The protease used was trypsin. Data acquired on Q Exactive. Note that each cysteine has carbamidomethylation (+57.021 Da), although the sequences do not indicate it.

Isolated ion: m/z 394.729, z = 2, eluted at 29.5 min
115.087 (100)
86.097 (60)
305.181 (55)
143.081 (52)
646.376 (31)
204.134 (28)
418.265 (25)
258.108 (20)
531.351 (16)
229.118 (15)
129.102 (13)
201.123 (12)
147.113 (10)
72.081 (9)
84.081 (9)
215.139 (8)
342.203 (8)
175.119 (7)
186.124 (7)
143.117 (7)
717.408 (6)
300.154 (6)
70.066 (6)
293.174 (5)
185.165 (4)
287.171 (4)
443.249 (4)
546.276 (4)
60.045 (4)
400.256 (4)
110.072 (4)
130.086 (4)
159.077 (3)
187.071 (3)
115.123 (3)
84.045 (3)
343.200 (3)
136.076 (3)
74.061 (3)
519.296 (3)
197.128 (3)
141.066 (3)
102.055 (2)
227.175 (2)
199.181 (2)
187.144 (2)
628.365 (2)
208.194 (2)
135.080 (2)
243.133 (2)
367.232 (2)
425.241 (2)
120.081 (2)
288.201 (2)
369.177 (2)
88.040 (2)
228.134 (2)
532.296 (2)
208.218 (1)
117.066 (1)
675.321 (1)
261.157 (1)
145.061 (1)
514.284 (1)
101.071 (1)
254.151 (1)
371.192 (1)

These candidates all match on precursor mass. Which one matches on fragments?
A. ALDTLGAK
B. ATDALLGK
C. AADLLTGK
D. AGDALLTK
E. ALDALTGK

Result: C, AADLLTGK. Totals of matched b and y ions: 4 for A, 3 for B, 10 for C, 2 for D and 7 for E.

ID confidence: near certain
Ions assigned:
74.061  immonium T
84.081  immonium K-NH3
86.097  immonium L/I
88.040  immonium D
115.087  a2
129.102  y1-H2O
130.086  y1-NH3
141.066  int. TG-H2O
143.081  b2
147.113  y1
159.077  int. TG
186.124  y2-H2O
187.071  int. AD
187.144  int. LT-CO
197.128  int. LT-H2O
199.181  int. LL-CO
201.123  y4-NH3 2+
204.134  y2
215.139  int. LT
227.175  int. LL
229.118  int. DL
258.108  b3
287.171  y3-H2O
300.154  int. ADL
305.181  y3
342.203  int. DLL
343.200  a4
371.192  b4
400.256  y4-H2O
418.265  y4
443.249  int. DLLT
531.351  y5
628.365  y6-H2O
646.376  y6
717.408  y7